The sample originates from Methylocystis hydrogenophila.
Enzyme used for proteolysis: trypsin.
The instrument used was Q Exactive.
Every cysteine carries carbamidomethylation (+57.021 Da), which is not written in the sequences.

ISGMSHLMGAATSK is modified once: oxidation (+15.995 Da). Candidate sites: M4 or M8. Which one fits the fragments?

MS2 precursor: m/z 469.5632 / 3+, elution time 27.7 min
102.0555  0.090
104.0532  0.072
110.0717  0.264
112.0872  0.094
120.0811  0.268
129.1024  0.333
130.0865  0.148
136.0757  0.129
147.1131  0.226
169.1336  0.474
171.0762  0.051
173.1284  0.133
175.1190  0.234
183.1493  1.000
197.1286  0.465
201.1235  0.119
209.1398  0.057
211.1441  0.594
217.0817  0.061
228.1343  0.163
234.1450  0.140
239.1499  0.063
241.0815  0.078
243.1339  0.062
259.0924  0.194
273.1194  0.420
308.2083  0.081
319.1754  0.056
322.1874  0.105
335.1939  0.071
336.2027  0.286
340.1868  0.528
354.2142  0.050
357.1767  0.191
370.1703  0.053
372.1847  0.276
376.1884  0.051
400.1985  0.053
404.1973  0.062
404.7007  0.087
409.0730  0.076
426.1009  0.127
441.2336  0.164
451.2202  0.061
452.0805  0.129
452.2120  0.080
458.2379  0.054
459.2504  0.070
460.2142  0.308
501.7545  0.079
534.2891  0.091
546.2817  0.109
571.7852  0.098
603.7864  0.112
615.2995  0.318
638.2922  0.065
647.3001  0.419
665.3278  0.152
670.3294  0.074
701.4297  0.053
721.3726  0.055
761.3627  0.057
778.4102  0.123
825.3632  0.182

M4 carries the modification: ISGM[Oxidation]SHLMGAATSK. When tested against y10(2+) at 501.7545, y7 at 665.3278 and y8 at 778.4102, the placement at M4 holds and the placement at M8 does not.

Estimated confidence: 99%
Peak identities:
ion	m/z
imm(M)	104.0532
imm(H)	110.0717
y1-H2O	129.1024
y1-NH3	130.0865
y1	147.1131
a2	173.1284
b2	201.1235
y2	234.1450
y3	335.1939
y9(2+)	458.2379
y5-H2O	459.2504
y10(2+)	501.7545
y6	534.2891
y12-CH4SO(2+)	571.7852
y12(2+)	603.7864
y13-CH4SO(2+)	615.2995
y13-H2O(2+)	638.2922
y13(2+)	647.3001
y7	665.3278
y8	778.4102